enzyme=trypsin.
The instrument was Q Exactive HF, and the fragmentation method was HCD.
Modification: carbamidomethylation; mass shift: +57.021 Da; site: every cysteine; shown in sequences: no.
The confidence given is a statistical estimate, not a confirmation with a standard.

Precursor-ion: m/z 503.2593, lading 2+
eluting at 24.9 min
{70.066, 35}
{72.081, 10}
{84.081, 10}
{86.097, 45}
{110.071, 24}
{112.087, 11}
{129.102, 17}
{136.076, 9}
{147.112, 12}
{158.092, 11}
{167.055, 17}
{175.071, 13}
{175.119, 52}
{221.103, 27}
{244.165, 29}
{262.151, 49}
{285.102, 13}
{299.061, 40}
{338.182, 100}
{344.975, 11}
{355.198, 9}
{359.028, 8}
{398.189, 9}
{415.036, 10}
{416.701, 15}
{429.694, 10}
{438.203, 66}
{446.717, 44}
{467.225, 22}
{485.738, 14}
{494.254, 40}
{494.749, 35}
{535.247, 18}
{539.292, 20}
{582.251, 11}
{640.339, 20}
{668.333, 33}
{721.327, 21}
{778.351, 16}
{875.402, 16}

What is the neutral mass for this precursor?
Multiplying (m/z − 1.00728) by 2 gives a neutral mass of 1004.504 Da.

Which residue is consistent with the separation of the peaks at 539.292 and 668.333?
That is a gap of 129.041, so it matches glutamate (E) (residue mass 129.043).

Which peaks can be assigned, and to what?
y1 (175.119), y2 (338.182), y3 (467.225), y4 (582.251), y6++ (398.189), y7++ (446.717), b5 (539.292), b6 (668.333), y1-NH3 (158.092), y5-NH3 (721.327), y6-NH3 (778.351), y7-NH3 (875.402), y7-NH3++ (438.203), a6 (640.339), p-H2O++ (494.254), p-NH3++ (494.749), Imm-P (70.066), Imm-L/I (86.097), Imm-R-NH3 (112.087), Imm-Y (136.076)

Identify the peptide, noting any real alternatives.
LPGRDEYR
Confidence: confident

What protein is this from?
Interphotoreceptor matrix proteoglycan 2 (Impg2, Q80XH2, Mus musculus), residues 121 to 128.

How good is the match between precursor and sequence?
Taking 503.2592 as the calculated m/z, the error equals +0.1 ppm.

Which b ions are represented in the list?
b5 and b6.

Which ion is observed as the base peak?
The ion at m/z 338.182 is y2, corresponding to the last 2 residues (YR), charge 1+.